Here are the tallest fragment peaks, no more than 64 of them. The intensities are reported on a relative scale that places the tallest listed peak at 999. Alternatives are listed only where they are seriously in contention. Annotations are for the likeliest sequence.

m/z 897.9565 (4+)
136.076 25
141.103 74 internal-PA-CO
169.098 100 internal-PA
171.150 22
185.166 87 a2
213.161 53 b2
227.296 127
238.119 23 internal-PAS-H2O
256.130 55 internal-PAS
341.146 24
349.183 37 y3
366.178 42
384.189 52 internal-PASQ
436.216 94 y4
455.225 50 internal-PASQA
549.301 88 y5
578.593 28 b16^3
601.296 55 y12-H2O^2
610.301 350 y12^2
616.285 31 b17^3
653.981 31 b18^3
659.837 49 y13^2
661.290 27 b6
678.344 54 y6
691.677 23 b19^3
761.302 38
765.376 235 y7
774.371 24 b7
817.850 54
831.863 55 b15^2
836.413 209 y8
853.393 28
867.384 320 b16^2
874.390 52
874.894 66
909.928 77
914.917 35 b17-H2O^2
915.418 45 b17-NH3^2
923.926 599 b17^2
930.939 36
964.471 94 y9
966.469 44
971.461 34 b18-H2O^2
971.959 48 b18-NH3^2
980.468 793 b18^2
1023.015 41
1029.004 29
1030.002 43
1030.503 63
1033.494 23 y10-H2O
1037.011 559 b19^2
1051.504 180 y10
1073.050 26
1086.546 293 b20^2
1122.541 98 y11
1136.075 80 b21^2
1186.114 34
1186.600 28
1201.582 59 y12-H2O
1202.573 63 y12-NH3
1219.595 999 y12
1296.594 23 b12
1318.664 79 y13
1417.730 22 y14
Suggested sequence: IVDDSMIGEHAQHNDAILLVVVPASQASEISSSR
Assignment confidence: 99%
Molecular formula: C152H250N44O54S; Theoretical neutral mass: 3587.7890 Da; Mass error: +2.2 ppm; Matched intensity: 88%; Bond coverage: 21 of 33; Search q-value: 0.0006

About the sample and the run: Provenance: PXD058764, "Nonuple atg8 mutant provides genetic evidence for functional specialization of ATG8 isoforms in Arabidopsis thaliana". The origin of the sample is Arabidopsis thaliana. Sample conditions: strain: Col-0; material: seedlings, 7-day-old; extract: streptavidin pull-down of biotinylated proteins, on-bead trypsin digest. Proteolysis was carried out with trypsin. Instrument = Orbitrap Exploris 480; fragmentation = HCD.